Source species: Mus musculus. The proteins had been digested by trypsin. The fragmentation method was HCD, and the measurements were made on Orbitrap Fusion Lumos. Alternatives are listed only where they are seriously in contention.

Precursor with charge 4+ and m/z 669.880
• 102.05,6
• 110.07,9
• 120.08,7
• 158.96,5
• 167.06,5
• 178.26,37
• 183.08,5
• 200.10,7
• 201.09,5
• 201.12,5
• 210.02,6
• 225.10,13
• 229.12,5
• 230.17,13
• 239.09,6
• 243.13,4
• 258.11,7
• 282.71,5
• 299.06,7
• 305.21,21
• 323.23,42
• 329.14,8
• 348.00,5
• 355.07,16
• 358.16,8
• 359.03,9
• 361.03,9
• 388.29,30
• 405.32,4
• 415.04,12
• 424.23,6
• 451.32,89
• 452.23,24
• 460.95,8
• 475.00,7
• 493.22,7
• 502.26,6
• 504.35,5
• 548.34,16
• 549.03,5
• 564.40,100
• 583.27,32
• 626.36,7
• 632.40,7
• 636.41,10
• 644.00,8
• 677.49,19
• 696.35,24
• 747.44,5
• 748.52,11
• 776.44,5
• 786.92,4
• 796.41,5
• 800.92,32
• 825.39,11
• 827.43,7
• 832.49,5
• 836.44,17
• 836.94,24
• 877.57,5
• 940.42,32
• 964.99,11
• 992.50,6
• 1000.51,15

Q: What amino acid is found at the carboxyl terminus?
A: Lysine (K)

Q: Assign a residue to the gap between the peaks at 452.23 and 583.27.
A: A gap of 131.04 fits methionine (M), residue mass 131.04.

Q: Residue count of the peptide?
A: Residues: 18.

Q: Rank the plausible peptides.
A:
- HSNLMLEDLDK(tmtpro)AQEAILK(tmtpro) (99%)

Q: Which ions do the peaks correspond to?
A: 102.05: imm E, 110.07: imm H, 183.08: internal EA-H2O, 200.10: internal AQ, 201.09: internal EA, 201.12: internal DL-CO, 225.10: b2, 229.12: internal DL, 243.13: internal LE, 258.11: internal QE, 282.71: y2++, 305.21: whole tag, 329.14: internal AQE, 358.16: internal LED, 424.23: a4, 451.32: y1, 452.23: b4, 504.35: internal K(tmtpro)A, 548.34: internal DK(tmtpro), 564.40: y2, 583.27: b5, 677.49: y3, 696.35: b6, 748.52: y4, 776.44: internal DLDK(tmtpro), 800.92: b11++, 825.39: b7, 827.43: b12-H2O++, 836.44: b12++, 836.94: b12++ isotope, 877.57: y5, 940.42: b8, 964.99: b14++, 1000.51: b15++

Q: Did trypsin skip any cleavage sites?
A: 1, located after K11.

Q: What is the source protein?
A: Band 4.1-like protein 2 (Epb41l2, O70318), residues 609 to 626.

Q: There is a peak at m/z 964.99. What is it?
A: At m/z 964.99: b14++, corresponding to the first 14 residues (HSNLMLEDLDKAQE), charge 2+.

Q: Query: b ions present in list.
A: b2, b4, b5, b6, b7, b8, b11, b12, b14 and b15.